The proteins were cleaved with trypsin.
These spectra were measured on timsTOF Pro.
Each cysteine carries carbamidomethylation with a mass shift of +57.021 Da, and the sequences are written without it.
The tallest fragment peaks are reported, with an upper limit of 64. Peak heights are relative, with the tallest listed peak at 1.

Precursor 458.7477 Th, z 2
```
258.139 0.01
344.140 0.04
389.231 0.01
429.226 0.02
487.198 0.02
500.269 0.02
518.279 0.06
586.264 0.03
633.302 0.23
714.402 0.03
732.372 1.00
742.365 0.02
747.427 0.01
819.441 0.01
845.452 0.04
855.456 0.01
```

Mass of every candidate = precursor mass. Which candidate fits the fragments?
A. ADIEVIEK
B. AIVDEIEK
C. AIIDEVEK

Which one? B, AIVDEIEK.

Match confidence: high, 99%
Fragment assignments:
y6	732.372
y5	633.302
y4	518.279
y7	845.452
y4-H2O	500.269